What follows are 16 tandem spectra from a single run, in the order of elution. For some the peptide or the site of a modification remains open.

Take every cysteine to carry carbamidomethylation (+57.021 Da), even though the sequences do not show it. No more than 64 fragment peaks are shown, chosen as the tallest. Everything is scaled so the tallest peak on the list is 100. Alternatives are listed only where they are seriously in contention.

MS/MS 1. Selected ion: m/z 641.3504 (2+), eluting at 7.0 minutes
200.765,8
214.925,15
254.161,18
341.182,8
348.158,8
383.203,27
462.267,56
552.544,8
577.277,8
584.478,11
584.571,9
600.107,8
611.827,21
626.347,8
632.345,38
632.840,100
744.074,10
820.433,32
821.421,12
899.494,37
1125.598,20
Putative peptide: RPEPKPDK[+72.0211]SR (40%) or none of these (60%)
Fragment ions:
- 254.161: b2
- 341.182: int KPD
- 383.203: b3
- 462.267: y3
- 632.345: p-H2O²⁺
- 632.840: p-NH3²⁺
- 820.433: b7
- 899.494: y7
- 1125.598: y9

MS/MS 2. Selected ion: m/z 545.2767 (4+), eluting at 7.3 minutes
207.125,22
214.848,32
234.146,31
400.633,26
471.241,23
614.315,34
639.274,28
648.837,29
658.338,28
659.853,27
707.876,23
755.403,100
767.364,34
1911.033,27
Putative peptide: ALQHTESPSETNKPHSK[+72.0211]SK (35%) or none of these (65%)
Fragment ions:
- 234.146: y2
- 471.241: y12³⁺
- 614.315: y10²⁺
- 755.403: y6
- 767.364: b7

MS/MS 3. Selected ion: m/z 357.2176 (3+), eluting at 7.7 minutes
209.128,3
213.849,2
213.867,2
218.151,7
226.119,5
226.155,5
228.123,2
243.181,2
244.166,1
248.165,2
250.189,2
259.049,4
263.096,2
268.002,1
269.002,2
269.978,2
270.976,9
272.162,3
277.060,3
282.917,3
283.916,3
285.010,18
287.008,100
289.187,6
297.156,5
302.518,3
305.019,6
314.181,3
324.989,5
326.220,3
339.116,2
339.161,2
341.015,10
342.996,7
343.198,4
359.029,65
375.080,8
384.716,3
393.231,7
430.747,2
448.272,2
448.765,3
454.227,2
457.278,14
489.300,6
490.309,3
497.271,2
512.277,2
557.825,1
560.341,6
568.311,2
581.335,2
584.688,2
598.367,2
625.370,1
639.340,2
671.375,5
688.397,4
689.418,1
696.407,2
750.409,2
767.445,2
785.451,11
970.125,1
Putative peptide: GVKPQAK[+72.0211]AAK (75%) or none of these (25%)
Fragment ions:
- 218.151: y2
- 272.162: y3-NH3
- 289.187: y3
- 384.716: y7-NH3²⁺
- 393.231: y7²⁺
- 448.765: y8-NH3²⁺
- 457.278: y8²⁺
- 489.300: y4
- 560.341: y5
- 581.335: b6
- 671.375: y6-NH3
- 688.397: y6
- 785.451: y7

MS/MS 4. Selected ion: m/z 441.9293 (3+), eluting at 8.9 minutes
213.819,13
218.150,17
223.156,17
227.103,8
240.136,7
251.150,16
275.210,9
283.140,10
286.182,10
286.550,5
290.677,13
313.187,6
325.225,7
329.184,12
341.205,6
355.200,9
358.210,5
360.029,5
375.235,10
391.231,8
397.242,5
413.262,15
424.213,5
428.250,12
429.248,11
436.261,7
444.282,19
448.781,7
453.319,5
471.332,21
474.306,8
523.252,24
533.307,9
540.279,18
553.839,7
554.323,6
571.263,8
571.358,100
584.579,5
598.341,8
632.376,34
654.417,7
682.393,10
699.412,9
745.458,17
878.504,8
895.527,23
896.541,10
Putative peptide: KDGKPVQPVK[+72.0211]R (75%) or none of these (25%)
Fragment ions:
- 227.103: b2-NH3
- 283.140: b3-H2O
- 286.182: y4²⁺
- 313.187: b6²⁺
- 325.225: int KPV
- 358.210: y2-NH3
- 375.235: y2
- 391.231: y6-NH3²⁺
- 397.242: int PVK[+72.0211]
- 429.248: b4
- 436.261: p-NH3³⁺
- 474.306: y3
- 554.323: y4-NH3
- 571.358: y4
- 598.341: y10²⁺
- 682.393: y5-NH3
- 699.412: y5
- 878.504: y7-NH3
- 895.527: y7

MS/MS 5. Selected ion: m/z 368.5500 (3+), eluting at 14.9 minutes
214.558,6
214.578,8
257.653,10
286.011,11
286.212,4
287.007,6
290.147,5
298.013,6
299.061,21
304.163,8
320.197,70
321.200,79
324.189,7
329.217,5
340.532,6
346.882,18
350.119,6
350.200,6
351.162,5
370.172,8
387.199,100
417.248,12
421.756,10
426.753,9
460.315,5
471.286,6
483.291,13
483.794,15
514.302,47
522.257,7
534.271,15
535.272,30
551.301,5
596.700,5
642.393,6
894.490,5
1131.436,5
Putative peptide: M[+15.9949]IK[+72.0211]KPLER selected as M+1 (65%) or M[+15.9949]IKK[+72.0211]PLER selected as M+1 (10%) or none of these (25%)
Fragment ions under the best match:
- 257.653: y4²⁺
- 304.163: y2
- 346.882: p-CH4SO³⁺
- 417.248: y3
- 421.756: y6²⁺
- 514.302: y4
- 642.393: y5

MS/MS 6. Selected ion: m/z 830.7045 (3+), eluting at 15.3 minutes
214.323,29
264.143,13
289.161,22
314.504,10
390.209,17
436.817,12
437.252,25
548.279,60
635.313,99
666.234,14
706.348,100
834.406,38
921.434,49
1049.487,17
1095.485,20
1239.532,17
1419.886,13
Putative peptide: VK[+72.0211]HLDGEEDGSSDQSQASGTTGGR (40%) or none of these (60%)
Fragment ions:
- 289.161: y3
- 390.209: y4
- 437.252: b3
- 548.279: y6
- 635.313: y7
- 706.348: y8
- 834.406: y9
- 921.434: y10
- 1049.487: y11
- 1095.485: b9
- 1239.532: b11

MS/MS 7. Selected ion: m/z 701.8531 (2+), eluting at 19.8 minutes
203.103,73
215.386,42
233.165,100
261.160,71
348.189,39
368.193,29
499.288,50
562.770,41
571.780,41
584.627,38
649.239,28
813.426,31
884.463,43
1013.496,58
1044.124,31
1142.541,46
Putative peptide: FLEEAK[+72.0211]QHGGSK (35%) or none of these (65%)
Fragment ions:
- 233.165: a2
- 261.160: b2
- 348.189: y4
- 562.770: y10-H2O²⁺
- 571.780: y10²⁺
- 813.426: y7
- 884.463: y8
- 1013.496: y9
- 1142.541: y10

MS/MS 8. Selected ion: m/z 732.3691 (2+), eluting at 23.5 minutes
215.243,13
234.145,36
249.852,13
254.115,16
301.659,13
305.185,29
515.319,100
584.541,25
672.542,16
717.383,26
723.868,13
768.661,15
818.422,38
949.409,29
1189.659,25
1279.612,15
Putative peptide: PSSSSK[+72.0211]TSDPLASK (40%) or none of these (60%)
Fragment ions:
- 234.145: y2
- 254.115: b3-H2O
- 305.185: y3
- 515.319: y5
- 717.383: y7
- 818.422: y8
- 949.409: b9
- 1279.612: y12

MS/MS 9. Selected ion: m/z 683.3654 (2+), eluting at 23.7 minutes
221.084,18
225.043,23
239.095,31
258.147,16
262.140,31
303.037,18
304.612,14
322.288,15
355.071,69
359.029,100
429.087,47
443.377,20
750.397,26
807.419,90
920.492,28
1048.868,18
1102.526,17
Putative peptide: LGSSTLGSK[+72.0211]SSAAK (35%) or none of these (65%)
Fragment ions:
- 258.147: b3
- 750.397: y7
- 807.419: y8
- 920.492: y9

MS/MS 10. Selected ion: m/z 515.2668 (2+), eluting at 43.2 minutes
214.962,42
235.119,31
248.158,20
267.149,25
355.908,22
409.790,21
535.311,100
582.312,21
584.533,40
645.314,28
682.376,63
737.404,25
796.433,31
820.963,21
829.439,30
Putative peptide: EAFFSK[+72.0211]TK (85%) or none of these (15%)
Fragment ions:
- 248.158: y2
- 535.311: y4
- 682.376: y5
- 829.439: y6

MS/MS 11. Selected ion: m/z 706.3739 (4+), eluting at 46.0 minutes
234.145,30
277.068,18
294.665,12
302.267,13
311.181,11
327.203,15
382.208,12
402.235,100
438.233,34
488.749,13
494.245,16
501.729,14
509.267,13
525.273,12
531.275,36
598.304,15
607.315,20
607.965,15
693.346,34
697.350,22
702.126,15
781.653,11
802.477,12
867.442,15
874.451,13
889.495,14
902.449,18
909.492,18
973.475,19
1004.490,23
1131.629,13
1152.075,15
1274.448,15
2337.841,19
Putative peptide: EQDQRPLHPVANPHAEISTK[+72.0211]VPASK selected as M+1 (40%) or none of these (60%)
Fragment ions:
- 234.145: y2
- 382.208: int PVAN
- 402.235: y4
- 494.245: b8-NH3²⁺
- 693.346: b12²⁺
- 802.477: y7
- 867.442: b7
- 889.495: y8
- 909.492: y17²⁺
- 1004.490: b8
- 1131.629: y10
- 1152.075: b20-H2O²⁺

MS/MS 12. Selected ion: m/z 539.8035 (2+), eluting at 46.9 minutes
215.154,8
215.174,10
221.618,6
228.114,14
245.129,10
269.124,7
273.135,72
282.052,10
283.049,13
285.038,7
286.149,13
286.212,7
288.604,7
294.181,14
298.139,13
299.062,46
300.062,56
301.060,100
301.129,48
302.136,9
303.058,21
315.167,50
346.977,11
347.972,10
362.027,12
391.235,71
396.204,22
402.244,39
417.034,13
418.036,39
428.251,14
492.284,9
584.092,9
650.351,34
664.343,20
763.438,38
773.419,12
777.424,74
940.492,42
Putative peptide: NK[+72.0211]LASTPFK selected as M+1 (90%)
Fragment ions:
- 294.181: y2
- 298.139: b2-NH3
- 315.167: b2
- 391.235: y3
- 428.251: b3
- 492.284: y4
- 650.351: y6
- 763.438: y7

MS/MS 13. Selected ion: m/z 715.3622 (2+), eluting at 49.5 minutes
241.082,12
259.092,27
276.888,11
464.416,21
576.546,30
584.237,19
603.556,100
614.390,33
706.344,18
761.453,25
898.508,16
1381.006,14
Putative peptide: EEICHFPK[+72.0211]GIK (35%) or none of these (65%)
Fragment ions:
- 241.082: b2-H2O
- 259.092: b2
- 614.390: y5
- 706.344: p-H2O²⁺
- 761.453: y6
- 898.508: y7

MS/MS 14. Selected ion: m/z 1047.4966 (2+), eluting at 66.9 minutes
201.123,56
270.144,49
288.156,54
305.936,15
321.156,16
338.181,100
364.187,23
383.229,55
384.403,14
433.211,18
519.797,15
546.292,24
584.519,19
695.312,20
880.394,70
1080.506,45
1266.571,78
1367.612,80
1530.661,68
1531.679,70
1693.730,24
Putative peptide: SISLYYTGEK[+72.0211]GQNQDYR (75%) or none of these (25%)
Fragment ions:
- 201.123: b2
- 270.144: b3-H2O
- 288.156: b3
- 321.156: y2-NH3
- 338.181: y2
- 364.187: int SLY
- 383.229: b4-H2O
- 546.292: b5-H2O
- 695.312: y5
- 880.394: y7
- 1080.506: y8
- 1266.571: y10
- 1367.612: y11
- 1530.661: y12
- 1693.730: y13

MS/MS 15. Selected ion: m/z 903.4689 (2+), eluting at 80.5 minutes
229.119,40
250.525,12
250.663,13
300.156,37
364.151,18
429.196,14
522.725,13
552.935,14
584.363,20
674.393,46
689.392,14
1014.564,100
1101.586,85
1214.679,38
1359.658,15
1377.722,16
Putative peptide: VEAEYLSPLDK[+72.0211]SQVR (85%) or none of these (15%)
Fragment ions:
- 229.119: b2
- 300.156: b3
- 364.151: int AEY
- 429.196: b4
- 689.392: y5
- 1014.564: y8
- 1101.586: y9
- 1214.679: y10
- 1377.722: y11

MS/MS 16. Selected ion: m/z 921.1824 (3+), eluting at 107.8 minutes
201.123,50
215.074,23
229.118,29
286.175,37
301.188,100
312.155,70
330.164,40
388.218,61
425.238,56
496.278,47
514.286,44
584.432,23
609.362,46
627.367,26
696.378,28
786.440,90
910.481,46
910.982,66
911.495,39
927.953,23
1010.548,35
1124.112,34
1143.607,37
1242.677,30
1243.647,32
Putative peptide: EVTLALLSLPETHLVTQQPTK[+72.0211]SPGK selected as M+2 (40%) or none of these (60%)
Fragment ions:
- 201.123: a2
- 229.118: b2
- 286.175: int TLA
- 301.188: y3
- 312.155: b3-H2O
- 330.164: b3
- 388.218: y4
- 425.238: b4-H2O
- 496.278: b5-H2O
- 514.286: b5
- 609.362: b6-H2O
- 627.367: b6
- 786.440: y7
- 910.481: y16²⁺
- 910.982: y16²⁺ iso1
- 1010.548: y18²⁺
- 1143.607: y10
- 1242.677: y11

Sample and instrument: Derived from Homo sapiens. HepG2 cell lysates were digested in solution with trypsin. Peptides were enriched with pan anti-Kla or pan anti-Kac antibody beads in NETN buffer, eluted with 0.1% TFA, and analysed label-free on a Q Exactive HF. The sample: strain: HepG2; material: cells; health: hepatoblastoma; genotype: SIRT1 knockout; extract: lysine lactylation peptide enrichment (pan anti-Kla). Peptides were produced with trypsin as the protease. The mass spectrometer used was Q Exactive HF, with HCD as the fragmentation method.